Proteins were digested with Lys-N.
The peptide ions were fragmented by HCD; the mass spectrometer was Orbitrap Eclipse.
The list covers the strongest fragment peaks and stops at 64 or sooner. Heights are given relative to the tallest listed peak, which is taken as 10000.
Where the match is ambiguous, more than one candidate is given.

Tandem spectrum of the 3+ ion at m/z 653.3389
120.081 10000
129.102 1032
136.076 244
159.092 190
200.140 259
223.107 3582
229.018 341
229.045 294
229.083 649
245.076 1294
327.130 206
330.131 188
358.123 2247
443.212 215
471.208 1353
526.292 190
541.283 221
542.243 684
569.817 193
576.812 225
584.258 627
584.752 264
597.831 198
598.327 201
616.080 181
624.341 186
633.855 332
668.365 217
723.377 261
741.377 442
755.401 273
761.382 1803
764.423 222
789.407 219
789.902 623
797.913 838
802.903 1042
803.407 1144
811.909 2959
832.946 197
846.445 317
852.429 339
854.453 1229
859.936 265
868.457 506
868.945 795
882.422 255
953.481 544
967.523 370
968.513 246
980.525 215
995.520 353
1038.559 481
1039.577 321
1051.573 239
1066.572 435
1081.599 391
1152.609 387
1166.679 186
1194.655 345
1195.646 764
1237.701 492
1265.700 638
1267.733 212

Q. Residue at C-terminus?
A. Glycine, G.

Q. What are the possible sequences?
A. (+42.01)-ADEIAKAQVARPGGDTIFG, probability 0.99

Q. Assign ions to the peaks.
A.
- immonium F, 120.081
- AK internal, 200.140
- y2, 223.107
- b2, 229.083
- DE internal, 245.076
- PGGD internal, 327.130
- a3, 330.131
- b3, 358.123
- a4, 443.212
- b4, 471.208
- b5, 542.243
- b11++, 598.327
- b7-H2O, 723.377
- b7, 741.377
- b15++, 761.382
- b16-H2O++, 802.903
- b16-NH3++, 803.407
- b16++, 811.909
- b17-NH3++, 859.936
- b17++, 868.457
- b9, 968.513
- b11, 1195.646

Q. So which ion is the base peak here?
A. It is immonium F at m/z 120.081: the immonium ion of phenylalanine.

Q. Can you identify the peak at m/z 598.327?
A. For m/z 598.327, the assignment is b11++: the first 11 residues (ADEIAKAQVAR), charge 2+.

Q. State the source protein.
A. Adenosine 5'-monophosphoramidase HINT1 (HINT1, P49773), residues 2 to 20.

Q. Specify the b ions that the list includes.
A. b2, b3, b4, b5, b7, b9, b11, b15, b16 and b17.